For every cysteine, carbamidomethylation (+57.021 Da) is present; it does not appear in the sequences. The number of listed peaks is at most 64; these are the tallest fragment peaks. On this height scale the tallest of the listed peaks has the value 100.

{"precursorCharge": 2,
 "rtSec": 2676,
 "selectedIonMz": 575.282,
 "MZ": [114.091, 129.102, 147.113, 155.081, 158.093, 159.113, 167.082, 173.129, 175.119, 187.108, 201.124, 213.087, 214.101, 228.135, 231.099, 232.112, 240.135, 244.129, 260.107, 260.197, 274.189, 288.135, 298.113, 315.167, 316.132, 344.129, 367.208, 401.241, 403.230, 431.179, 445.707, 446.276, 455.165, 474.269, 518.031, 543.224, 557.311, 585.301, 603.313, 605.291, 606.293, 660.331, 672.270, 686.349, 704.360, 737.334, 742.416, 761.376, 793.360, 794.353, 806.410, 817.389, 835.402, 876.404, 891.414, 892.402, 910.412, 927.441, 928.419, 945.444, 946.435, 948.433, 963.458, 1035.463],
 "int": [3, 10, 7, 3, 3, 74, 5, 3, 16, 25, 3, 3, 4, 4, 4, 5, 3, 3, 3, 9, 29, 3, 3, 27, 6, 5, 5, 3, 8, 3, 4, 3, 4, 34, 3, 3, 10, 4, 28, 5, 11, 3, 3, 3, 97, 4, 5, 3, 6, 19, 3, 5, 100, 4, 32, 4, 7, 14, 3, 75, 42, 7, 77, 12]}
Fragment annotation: 175.12: y1; 274.19: y2; 403.23: y3; 474.27: y4; 603.31: y5; 704.36: y6; 835.40: y7; 963.46: y8; 187.11: b2; 315.17: b3; 158.09: y1-NH3; 585.30: y5-H2O; 686.35: y6-H2O; 817.39: y7-H2O; 945.44: y8-H2O; 946.44: y8-NH3; 159.11: a2; 213.09: int. TE-H2O; 228.14: int. VQ; 231.10: int. TE; 232.11: int. QM-CO; 260.11: int. QM; 431.18: int. TEAE
Best hit: SVQMTEAEVR
Confidence: 0.99
Lower-ranked matches: none found
Elemental formula: C46H80N14O18S
Share of listed intensity explained: 73%
Backbone bonds with an ion: 8 of 9
Precursor neutral mass: 1148.549 Da
Order taken from the database: S1-V2

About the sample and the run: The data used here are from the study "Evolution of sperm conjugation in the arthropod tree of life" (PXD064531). Sample conditions: organism: Cuerna striata; material: spermatostyles (pooled from several males); extract: SDS-PAGE gel slice, in-gel tryptic digest; fraction: gel slice 3. Protease used: trypsin. The mass spectrometer used for acquisition was Orbitrap Fusion Lumos.